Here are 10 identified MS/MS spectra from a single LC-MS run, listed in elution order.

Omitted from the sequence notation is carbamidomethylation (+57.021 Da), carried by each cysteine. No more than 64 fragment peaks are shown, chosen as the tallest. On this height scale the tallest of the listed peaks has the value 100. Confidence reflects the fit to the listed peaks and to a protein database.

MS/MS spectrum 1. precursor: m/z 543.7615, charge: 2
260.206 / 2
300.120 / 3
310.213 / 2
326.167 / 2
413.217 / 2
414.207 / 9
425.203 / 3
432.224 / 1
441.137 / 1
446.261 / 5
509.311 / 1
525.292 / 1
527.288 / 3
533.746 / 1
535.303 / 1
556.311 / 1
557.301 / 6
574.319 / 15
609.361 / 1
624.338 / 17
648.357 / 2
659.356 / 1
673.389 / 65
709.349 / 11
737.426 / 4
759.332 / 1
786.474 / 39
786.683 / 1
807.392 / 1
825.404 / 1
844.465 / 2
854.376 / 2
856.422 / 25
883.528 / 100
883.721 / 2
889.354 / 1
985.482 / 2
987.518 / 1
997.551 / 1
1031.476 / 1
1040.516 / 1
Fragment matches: y3 +YDK (425.203) | y6 +GNI (709.349) | y7 +F (856.422) | y8 +E (985.482)
Interpretation: TEFGNIYDK
Assignment confidence: 90%

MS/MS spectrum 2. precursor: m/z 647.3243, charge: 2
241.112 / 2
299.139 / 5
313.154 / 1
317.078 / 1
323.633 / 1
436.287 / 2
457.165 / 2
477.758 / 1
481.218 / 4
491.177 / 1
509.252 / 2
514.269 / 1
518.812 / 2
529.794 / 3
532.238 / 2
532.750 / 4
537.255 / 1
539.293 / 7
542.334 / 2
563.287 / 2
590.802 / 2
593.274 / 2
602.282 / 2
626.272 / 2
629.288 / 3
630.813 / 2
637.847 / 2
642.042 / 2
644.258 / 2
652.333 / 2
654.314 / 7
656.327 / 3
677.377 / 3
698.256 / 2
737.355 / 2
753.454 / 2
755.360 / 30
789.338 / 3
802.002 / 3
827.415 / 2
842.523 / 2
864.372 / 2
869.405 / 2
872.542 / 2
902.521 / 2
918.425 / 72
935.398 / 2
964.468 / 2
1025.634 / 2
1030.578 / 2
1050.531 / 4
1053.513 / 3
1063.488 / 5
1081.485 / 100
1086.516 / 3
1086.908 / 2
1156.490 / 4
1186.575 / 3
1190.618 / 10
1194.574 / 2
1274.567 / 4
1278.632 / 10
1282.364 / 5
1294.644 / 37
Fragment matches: y5 (654.314) | y8 +YYT (1081.485) | y9 +I (1194.574) | b4 (539.293) | b6 +TD (755.360) | b7 +Y (918.425) | y8-H2O (1063.488) | y8-H2O^2 (532.238) | b6-H2O (737.355)
Interpretation: VIYYTDYTQK
Assignment confidence: 99%

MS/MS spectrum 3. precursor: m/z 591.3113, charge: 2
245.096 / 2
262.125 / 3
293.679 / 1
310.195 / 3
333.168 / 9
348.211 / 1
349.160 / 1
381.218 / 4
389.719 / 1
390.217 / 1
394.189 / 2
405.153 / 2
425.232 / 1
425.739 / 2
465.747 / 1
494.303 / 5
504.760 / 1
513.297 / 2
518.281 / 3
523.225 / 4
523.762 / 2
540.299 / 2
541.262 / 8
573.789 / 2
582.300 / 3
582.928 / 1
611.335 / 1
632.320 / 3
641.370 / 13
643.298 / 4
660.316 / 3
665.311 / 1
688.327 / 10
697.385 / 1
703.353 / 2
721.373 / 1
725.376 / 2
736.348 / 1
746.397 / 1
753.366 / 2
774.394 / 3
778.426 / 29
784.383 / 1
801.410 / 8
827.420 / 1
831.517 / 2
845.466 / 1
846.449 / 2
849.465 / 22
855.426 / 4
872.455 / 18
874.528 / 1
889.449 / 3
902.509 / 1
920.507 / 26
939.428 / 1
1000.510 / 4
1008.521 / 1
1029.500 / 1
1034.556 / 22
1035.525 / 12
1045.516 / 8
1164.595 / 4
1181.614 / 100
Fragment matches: y3 +AYK (381.218) | y4 +I (494.303) | y5 +F (641.370) | y6 +H (778.426) | y6^2 (389.719) | y7 +A (849.465) | y7^2 (425.232) | y8 +A (920.507) | y9 +N (1034.556) | b5 (541.262) | b6 +F (688.327) | b7 +I (801.410) | b8 +A (872.455) | b9 +Y (1035.525) | b2-NH3 (245.096) | b5-H2O^2 (262.125) | b7-NH3 (784.383) | b8-NH3 (855.426) | p-H2O^2 (582.300) | p (1181.614) | int(NAAH) (394.189)
Interpretation: FNAAHFIAYK
Assignment confidence: 99%

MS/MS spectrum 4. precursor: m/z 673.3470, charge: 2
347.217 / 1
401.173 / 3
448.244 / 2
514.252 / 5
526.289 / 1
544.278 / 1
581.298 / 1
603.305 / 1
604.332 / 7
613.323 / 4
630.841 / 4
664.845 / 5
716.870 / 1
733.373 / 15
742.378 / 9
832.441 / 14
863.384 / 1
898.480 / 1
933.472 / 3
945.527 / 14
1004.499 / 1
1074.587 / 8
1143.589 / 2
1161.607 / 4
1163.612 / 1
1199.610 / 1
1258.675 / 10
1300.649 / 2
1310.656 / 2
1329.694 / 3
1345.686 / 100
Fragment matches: y4 (448.244) | y6 +GV (604.332) | y7 +E (733.373) | y8 +V (832.441) | y9 +L (945.527) | y10 +E (1074.587) | y11 +S (1161.607) | y11^2 (581.298) | y12 +P (1258.675) | b4 (401.173) | b5 +L (514.252) | b6 +V (613.323) | y11-H2O (1143.589) | p-NH3^2 (664.845) | p (1345.686) | int(PSELV) (526.289)
Interpretation: SPSELVEGVTAEK
Assignment confidence: 99%

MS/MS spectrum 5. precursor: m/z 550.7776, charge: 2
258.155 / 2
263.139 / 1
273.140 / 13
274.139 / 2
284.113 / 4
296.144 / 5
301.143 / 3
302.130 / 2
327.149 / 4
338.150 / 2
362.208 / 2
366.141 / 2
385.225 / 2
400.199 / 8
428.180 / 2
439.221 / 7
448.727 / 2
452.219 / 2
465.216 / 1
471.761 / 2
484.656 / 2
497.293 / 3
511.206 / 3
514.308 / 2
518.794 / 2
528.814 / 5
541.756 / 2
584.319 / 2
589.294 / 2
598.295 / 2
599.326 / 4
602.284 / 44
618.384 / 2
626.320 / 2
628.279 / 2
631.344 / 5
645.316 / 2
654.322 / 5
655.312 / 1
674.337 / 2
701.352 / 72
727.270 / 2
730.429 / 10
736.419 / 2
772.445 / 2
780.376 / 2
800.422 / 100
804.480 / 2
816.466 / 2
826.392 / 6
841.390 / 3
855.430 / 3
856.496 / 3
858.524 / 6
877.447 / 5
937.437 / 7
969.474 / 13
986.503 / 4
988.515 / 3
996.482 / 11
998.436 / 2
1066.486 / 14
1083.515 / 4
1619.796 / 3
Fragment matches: y3 +YEK (439.221) | y4 +Y (602.284) | y5 +V (701.352) | y6 +V (800.422) | y7 +W (986.503) | b3 +NWV (400.199) | y7-NH3 (969.474) | int(VY) (263.139) | int(VVY) (362.208) | int(WVV) (385.225)
Interpretation: NWVVYYEK
Assignment confidence: 99%

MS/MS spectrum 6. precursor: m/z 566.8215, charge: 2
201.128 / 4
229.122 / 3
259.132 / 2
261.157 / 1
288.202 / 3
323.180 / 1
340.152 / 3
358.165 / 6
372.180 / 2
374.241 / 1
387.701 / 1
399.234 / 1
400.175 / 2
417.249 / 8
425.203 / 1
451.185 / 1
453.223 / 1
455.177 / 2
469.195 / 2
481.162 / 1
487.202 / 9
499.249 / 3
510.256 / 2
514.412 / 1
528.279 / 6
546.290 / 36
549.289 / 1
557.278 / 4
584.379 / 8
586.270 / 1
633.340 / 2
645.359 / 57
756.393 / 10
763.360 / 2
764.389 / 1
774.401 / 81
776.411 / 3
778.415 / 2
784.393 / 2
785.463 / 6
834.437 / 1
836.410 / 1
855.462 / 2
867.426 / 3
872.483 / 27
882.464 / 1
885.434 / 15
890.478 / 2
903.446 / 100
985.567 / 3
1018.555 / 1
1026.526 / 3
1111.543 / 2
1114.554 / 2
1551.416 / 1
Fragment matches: y3 +LNK (374.241) | y5 +PL (584.379) | y7 +SN (785.463) | y9 +LS (985.567) | b2 +FL (261.157) | b8 (872.483) | b8-NH3 (855.462)
Interpretation: FLSSNPLLNK
Assignment confidence: 90%
Likely interfering peptide: DLEEVEELR (2+), giving y2 (288.202) | y3 (417.249) | b4 (487.202) | y4 (546.290) | b5 (586.270) | y5 (645.359) | y6 (774.401) | y7 (903.446)

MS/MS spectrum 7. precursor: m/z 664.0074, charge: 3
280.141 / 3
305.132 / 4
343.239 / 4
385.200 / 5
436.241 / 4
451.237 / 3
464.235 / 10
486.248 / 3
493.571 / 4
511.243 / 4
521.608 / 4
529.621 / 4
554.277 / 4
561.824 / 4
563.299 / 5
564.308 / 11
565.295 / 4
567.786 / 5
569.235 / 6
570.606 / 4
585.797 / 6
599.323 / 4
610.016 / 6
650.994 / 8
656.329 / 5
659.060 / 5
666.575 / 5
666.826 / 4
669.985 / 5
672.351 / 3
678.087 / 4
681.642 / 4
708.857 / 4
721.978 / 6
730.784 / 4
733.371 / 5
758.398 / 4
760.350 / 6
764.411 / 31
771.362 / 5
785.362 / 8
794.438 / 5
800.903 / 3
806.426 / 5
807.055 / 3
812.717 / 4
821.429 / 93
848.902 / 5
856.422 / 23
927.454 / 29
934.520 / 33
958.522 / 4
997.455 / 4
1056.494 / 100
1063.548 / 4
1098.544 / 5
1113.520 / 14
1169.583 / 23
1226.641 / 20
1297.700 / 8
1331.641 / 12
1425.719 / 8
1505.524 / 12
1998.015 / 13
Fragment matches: y6 (764.411) | y7 +G (821.429) | y8 +I (934.520) | y9 +E (1063.548) | b5 (656.329) | b7 +EA (856.422) | b8 +A (927.454) | b8^2 (464.235) | b9 +E (1056.494) | b10 +I (1169.583)
Interpretation: ERQELEAAEIGVTQFNR
Assignment confidence: 90%

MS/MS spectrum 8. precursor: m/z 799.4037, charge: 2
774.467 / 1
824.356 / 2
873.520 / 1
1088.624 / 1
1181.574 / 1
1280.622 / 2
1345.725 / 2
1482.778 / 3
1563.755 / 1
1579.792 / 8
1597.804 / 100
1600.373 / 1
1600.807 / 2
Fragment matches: y7 (774.467) | y8 +V (873.520) | y10 +NT (1088.624) | y13 +ADA (1345.725) | y14 +H (1482.778) | b8 (824.356) | b11 +IML (1181.574) | b12 +V (1280.622) | p (1597.804)
Interpretation: DHADANTVIMLVGNK
Assignment confidence: 90%

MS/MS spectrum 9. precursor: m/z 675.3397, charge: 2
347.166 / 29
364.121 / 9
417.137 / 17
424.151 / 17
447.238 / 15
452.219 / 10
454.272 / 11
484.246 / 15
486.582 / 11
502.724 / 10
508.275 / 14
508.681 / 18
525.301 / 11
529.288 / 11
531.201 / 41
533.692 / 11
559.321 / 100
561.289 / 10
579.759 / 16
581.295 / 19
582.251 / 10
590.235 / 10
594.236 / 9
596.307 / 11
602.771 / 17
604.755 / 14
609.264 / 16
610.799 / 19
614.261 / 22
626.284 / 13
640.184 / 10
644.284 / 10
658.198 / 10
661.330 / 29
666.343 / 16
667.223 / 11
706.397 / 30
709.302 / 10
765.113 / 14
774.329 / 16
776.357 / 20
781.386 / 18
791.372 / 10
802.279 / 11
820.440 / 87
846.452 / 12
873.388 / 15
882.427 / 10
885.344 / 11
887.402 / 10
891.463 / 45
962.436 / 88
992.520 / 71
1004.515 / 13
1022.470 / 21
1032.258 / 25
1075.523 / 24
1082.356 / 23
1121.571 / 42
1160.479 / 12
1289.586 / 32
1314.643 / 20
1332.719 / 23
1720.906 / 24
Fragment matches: y3 +GDR (347.166) | y5 +LV (559.321) | y6 +F (706.397) | y7 +N (820.440) | y8 +A (891.463) | y9 +T (992.520) | y10 +E (1121.571) | y10^2 (561.289) | b6 (644.284) | b7 +F (791.372) | b6-H2O (626.284) | b7-NH3 (774.329) | b8-NH3 (887.402) | p-H2O^2 (666.343)
Interpretation: LDETANFLVGDR
Assignment confidence: 99%
Likely interfering peptide: FEIWDTAGQER (2+), giving y6 (661.330) | y7 (776.357) | y8 (962.436) | y9 (1075.523)

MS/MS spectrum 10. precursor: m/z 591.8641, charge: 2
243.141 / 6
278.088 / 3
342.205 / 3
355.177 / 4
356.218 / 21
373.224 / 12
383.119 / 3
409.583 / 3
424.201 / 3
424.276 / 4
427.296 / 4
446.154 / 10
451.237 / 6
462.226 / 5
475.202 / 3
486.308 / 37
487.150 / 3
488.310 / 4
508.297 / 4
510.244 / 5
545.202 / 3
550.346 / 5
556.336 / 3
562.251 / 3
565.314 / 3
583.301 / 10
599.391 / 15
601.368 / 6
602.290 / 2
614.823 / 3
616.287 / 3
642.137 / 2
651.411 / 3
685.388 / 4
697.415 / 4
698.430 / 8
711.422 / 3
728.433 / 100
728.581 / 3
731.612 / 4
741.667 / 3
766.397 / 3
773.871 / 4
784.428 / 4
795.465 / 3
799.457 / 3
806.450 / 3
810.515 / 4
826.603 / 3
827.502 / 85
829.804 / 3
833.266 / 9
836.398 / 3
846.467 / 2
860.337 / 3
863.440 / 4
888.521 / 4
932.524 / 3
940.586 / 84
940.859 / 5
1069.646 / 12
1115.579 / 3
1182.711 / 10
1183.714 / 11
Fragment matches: y3 +PTR (373.224) | y4 +L (486.308) | y5 +I (599.391) | y6 +E (728.433) | y7 +V (827.502) | y8 +L (940.586) | b3 +LEL (356.218) | b6 +VEI (697.415) | p (1182.711) | int(ELV) (342.205) | p 13C (1183.714)
Interpretation: LELVEILPTR
Assignment confidence: 99%

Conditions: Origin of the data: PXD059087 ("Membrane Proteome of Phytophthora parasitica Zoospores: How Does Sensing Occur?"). The biological source of the sample is Phytophthora nicotianae. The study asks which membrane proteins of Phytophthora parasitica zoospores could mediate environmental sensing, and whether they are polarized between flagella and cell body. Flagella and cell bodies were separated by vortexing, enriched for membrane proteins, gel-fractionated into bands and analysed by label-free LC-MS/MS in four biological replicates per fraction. Conditions of this sample: material: zoospore flagella membrane fraction; time: zoospore stage; medium: V8 liquid medium, then 2% water agar for 7 days, zoospores released in water; extract: membrane-enriched (Mem-PER), SDS-PAGE gel band in-gel tryptic digest. Proteins were digested with trypsin. The instrument in this experiment was timsTOF Pro.